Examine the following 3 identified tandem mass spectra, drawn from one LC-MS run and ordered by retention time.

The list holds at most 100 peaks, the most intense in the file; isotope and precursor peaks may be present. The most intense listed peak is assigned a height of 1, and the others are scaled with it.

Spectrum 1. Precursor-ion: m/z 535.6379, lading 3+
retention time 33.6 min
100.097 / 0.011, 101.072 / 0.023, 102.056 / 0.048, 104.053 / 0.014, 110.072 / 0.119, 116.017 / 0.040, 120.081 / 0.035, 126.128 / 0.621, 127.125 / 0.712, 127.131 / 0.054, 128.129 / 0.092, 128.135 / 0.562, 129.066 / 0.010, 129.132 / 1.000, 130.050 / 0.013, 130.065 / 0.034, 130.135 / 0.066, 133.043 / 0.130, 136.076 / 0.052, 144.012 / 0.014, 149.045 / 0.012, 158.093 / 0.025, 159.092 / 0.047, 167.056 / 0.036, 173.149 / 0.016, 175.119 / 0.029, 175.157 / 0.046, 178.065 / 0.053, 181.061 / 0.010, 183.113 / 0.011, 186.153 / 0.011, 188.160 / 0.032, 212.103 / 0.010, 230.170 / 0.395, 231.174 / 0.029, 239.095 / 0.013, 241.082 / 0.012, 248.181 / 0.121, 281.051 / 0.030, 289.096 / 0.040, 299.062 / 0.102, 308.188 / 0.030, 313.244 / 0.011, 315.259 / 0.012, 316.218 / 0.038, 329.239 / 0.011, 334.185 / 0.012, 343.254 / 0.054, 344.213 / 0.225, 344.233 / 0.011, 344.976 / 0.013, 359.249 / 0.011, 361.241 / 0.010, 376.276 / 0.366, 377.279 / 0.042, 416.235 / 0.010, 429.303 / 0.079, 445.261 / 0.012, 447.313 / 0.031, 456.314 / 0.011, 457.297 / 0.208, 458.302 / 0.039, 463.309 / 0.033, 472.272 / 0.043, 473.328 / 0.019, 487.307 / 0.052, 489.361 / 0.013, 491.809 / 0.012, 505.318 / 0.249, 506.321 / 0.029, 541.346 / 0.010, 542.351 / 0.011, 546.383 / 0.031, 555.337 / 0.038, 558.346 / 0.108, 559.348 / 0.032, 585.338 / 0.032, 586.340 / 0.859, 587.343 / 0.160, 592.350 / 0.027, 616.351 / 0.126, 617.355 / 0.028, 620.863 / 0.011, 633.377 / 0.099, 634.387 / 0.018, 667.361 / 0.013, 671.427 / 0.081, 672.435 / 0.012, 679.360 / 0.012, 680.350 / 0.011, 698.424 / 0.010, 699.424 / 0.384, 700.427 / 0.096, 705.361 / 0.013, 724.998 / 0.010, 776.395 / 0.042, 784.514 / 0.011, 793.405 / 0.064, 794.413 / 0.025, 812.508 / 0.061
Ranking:
* [TMT6plex]-NIELIC[Carbamidomethyl]QEK[TMT6plex]	0.99
Error: -5.6 ppm | Observed mass: 1603.892 Da
Interpreted peaks: 376.276 (y1), 505.318 (y2), 633.377 (y3), 793.405 (y4), 344.213 (b1), 457.297 (b2), 586.340 (b3), 699.424 (b4), 812.508 (b5), 359.249 (y1-NH3), 487.307 (y2-H2O), 616.351 (y3-NH3), 308.188 (y3-H2O^2), 316.218 (a1), 429.303 (a2), 558.346 (a3), 671.427 (a4), 784.514 (a5), 289.096 (int. C[Carbamidomethyl]Q), 101.072 (Q immonium), 102.056 (E immonium), 133.043 (C(cam) immonium), 230.170 (tag ion), 126.128 (tag reporter), 127.125 (tag reporter), 127.131 (tag reporter), 128.129 (tag reporter), 128.135 (tag reporter), 129.132 (tag reporter), 130.135 (tag reporter), 231.174 (tag ion iso1), 377.279 (y1 iso1), 458.302 (b2 iso1), 506.321 (y2 iso1), 559.348 (a3 iso1), 587.343 (b3 iso1), 617.355 (y3-NH3 iso1), 634.387 (y3 iso1), 672.435 (a4 iso1), 700.427 (b4 iso1), 794.413 (y4 iso1)

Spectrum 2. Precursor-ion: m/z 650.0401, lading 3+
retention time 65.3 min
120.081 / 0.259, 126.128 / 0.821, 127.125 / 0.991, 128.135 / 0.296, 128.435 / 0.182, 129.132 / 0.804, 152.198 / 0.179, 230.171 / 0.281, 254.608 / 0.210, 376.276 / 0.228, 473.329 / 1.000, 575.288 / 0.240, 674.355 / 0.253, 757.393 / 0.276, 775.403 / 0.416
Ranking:
* [TMT6plex]-SEEVTLNVFVQPK[TMT6plex]	0.90
Error: -5.0 ppm | Protein: Neural cell adhesion molecule 1a isoform X1 (ncam1a, A0AB32TEP5) | Protein positions: 291-303 | Observed mass: 1947.098 Da
Interpreted peaks: 376.276 (y1), 473.329 (y2), 575.288 (b3), 674.355 (b4), 775.403 (b5), 757.393 (b5-H2O), 120.081 (F immonium), 230.171 (tag ion), 126.128 (tag reporter), 127.125 (tag reporter), 128.135 (tag reporter), 129.132 (tag reporter)

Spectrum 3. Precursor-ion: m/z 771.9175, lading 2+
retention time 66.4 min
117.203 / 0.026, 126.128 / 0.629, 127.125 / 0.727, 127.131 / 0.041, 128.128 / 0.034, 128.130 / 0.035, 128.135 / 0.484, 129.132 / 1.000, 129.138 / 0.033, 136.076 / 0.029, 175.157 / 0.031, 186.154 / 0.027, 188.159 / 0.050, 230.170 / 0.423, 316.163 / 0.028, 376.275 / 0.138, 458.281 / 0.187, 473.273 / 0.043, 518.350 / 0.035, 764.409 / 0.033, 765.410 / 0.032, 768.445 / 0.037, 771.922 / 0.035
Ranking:
* [TMT6plex]-IDMWSYAAK[TMT6plex]	0.99
Error: -7.3 ppm | Protein: Golgi apparatus protein 1 (glg1a, A0A8M1PU45) | Protein positions: 1086-1094 | Observed mass: 1541.820 Da
Interpreted peaks: 376.275 (y1), 518.350 (y3), 768.445 (y5), 458.281 (b2), 771.922 (precursor^2), 136.076 (Y immonium), 230.170 (tag ion), 126.128 (tag reporter), 127.125 (tag reporter), 127.131 (tag reporter), 128.128 (tag reporter), 128.130 (tag reporter), 128.135 (tag reporter), 129.132 (tag reporter), 129.138 (tag reporter)

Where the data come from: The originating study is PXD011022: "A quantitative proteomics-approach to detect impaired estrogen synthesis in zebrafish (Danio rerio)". Biological source: Danio rerio. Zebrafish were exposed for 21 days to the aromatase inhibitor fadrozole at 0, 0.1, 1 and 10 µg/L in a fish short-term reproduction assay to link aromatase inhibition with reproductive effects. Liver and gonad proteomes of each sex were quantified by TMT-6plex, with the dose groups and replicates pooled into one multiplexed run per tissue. Experimental condition: material: testis; time: 21 days exposure. Proteins were digested with trypsin. The measurements were made on Q Exactive.